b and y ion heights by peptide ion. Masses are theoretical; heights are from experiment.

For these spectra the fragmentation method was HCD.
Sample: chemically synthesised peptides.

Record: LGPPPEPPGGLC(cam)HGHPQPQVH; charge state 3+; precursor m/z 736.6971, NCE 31
156.077 999 y1
171.113 39 b2
255.145 139 y2
268.166 132 b3
353.188 54 y6^2+
365.218 53 b4
450.228 76 y8^2+
480.257 321 y4
591.314 164 b6
608.315 801 y5
655.322 13 b13^2+
683.825 130 y12^2+
683.832 130 b14^2+
688.366 16 b7
705.368 439 y6
712.336 22 y13^2+
760.862 22 y14^2+
800.888 65 b16^2+
809.389 525 y15^2+
842.427 114 y7
842.441 114 b9
873.910 42 y16^2+
899.448 52 y8
899.462 52 b10
922.436 178 y17^2+
970.963 394 y18^2+
977.473 4 b19^2+
1019.489 67 y19^2+
1036.507 15 y9
1048.000 14 y20^2+
1196.538 51 y10
1309.622 21 y11
1309.636 21 b13
1366.643 18 y12
1366.657 18 b14
1423.665 13 y13
1520.718 6 y14
1600.769 9 b16
1617.770 15 y15
1746.813 6 y16

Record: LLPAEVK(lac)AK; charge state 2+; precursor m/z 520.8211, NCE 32
147.113 78 y1
218.150 30 y2
227.175 115 b2
407.737 999 y7^2+
418.266 44 y3
464.279 11 y8^2+
517.334 76 y4
646.377 200 y5
717.414 213 y6
814.467 377 y7
927.551 13 y8

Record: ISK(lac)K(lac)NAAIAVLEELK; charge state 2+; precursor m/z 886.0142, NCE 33
147.113 147 y1
201.123 75 b2
260.197 186 y2
389.239 173 y3
401.239 326 b3
485.782 24 b8^2+
518.282 255 y4
521.301 38 b9^2+
601.356 83 b4
627.377 31 b11^2+
631.366 413 y5
715.398 52 b5
730.435 252 y6
785.956 100 y13^2+
786.436 92 b6
801.472 572 y7
829.472 29 y14^2+
857.473 88 b7
914.556 391 y8
970.557 34 b8
985.593 618 y9
1041.594 36 b9
1056.630 431 y10
1140.662 30 b10
1170.673 999 y11
1370.789 553 y12
1570.905 50 y13
1657.937 27 y14

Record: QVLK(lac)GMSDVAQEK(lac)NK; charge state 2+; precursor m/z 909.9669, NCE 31
147.113 138 y1
228.134 999 b2
261.156 395 y2
341.218 703 b3
461.272 430 y3
466.231 12 b8^2+
502.256 22 y8^2+
541.334 138 b4
551.284 7 b10^2+
590.314 264 y4
598.356 54 b5
718.373 284 y5
729.396 23 b6
739.861 117 y12^2+
779.893 18 b13^2+
789.410 530 y6
796.403 11 y13^2+
816.428 8 b7
888.479 236 y7
1003.505 85 y8
1030.524 26 b9
1090.537 333 y9
1101.561 4 b10
1221.578 155 y10
1278.599 643 y11
1478.716 114 y12
1558.778 10 b13
1591.800 61 y13

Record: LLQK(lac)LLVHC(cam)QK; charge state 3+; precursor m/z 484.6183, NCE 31
138.089 59 y2^2+
147.113 999 y1
227.175 415 b2
275.171 21 y2
355.234 19 b3
555.350 200 b4

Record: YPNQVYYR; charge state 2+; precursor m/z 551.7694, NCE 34
175.119 999 y1
261.123 38 b2
338.182 62 y2
470.238 33 y7^2+
501.246 133 y3
503.225 29 b4
600.314 126 y4
728.373 98 y5
842.416 174 y6
939.468 43 y7

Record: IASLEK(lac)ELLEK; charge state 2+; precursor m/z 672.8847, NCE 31
147.113 298 y1
185.128 999 b2
272.160 440 b3
276.155 275 y2
316.187 15 y5^2+
385.245 23 b4
389.239 236 y3
480.766 21 y7^2+
502.324 208 y4
514.287 48 b5
537.308 113 y8^2+
580.824 77 y9^2+
616.343 8 y10^2+
631.366 246 y5
831.482 460 y6
843.446 30 b7
956.530 52 b8
960.525 623 y7
1069.614 9 b9
1073.609 256 y8
1160.641 607 y9
1231.678 332 y10

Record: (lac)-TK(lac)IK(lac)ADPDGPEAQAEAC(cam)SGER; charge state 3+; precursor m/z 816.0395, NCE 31
174.076 163 b1
175.119 596 y1
181.095 58 y3^2+
304.162 105 y2
361.183 85 y3
374.192 999 b2
448.215 108 y4
485.758 22 b7^2+
487.276 928 b3
539.733 48 y10^2+
681.291 120 y13^2+
687.392 378 b4
758.429 66 b5
999.952 7 b17^2+
1137.021 29 y20^2+
1142.558 33 b9
1239.610 8 b10
1361.575 91 y13
1638.786 32 b14